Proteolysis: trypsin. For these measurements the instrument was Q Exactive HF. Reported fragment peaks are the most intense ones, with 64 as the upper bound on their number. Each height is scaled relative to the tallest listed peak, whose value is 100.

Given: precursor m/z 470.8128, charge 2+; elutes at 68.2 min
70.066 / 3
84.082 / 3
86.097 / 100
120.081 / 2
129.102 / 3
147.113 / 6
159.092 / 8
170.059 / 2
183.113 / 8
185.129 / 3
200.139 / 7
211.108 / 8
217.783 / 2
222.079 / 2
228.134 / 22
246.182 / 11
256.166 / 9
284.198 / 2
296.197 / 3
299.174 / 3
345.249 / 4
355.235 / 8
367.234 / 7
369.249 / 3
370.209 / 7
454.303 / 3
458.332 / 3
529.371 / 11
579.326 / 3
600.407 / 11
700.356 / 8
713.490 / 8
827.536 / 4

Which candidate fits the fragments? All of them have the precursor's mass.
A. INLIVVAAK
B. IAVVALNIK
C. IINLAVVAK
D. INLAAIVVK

Option: D; peptide: INLAAIVVK. Ion types: b and y; matched: 6 for A, 5 for B, 4 for C and 9 for D.

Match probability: 99%
Fragment ions:
| m/z | ion |
|---|---|
| 84.082 | imm. K-NH3 |
| 86.097 | imm. L/I |
| 129.102 | y(1)-H2O |
| 147.113 | y(1) |
| 185.129 | int(LA) |
| 200.139 | a(2) |
| 211.108 | b(2)-NH3 |
| 228.134 | b(2) |
| 246.182 | y(2) |
| 256.166 | int(LAA) |
| 284.198 | int(AIV) |
| 299.174 | int(NLA) |
| 345.249 | y(3) |
| 355.235 | int(AAIV) |
| 369.249 | int(LAAI) |
| 370.209 | int(NLAA) |
| 458.332 | y(4) |
| 529.371 | y(5) |
| 600.407 | y(6) |
| 713.490 | y(7) |
| 827.536 | y(8) |